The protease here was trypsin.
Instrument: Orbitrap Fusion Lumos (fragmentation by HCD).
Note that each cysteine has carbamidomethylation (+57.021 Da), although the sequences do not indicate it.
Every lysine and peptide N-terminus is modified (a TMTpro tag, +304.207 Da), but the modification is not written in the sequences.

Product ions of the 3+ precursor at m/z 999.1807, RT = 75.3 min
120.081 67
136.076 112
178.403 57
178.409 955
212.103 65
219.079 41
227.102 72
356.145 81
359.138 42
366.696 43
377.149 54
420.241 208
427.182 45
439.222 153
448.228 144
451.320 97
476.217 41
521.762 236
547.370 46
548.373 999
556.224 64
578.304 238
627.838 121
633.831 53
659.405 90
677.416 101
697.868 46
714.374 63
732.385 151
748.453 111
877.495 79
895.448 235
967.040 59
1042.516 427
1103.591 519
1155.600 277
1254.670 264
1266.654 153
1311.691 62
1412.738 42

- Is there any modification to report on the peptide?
  Yes. Modification(s): oxidation on M12.

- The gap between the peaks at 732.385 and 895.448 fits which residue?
  The gap equals 163.063 and corresponds to tyrosine (Y), which has a residue mass of 163.063.

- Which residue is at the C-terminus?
  Lysine [K].

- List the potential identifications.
  DPNTYFIVGTAM[Oxidation]VYPEEAEPK
P(correct): 0.99

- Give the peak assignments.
  - 548.373: y2
- 1103.591: y7
- 1042.516: b6
- 1155.600: b7
- 1254.670: b8
- 895.448: b5
- 420.241: b1
- 1266.654: y8
- 732.385: b4
- 136.076: Y immonium
- 748.453: y4
- 677.416: y3
- 451.320: y1
- 659.405: y3-H2O
- 356.145: int. PEE
- 877.495: y5
- 227.102: int. PE
- 120.081: F immonium
- 212.103: int. PN
- 556.224: int. PEEAE
- 714.374: b4-H2O
- 1311.691: b9
- 377.149: int. GTAM[Oxidation]
- 633.831: y8++
- 427.182: int. PEEA
- 1412.738: b10
- 219.079: int. AM[Oxidation]
- 476.217: int. PNTY

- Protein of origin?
  DNA damage-binding protein 1 (DDB1, Q16531), residues 824 to 844.

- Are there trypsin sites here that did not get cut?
  No.

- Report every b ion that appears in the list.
  b1, b4, b5, b6, b7, b8, b9 and b10.

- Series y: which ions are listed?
  y1, y2, y3, y4, y5, y7 and y8.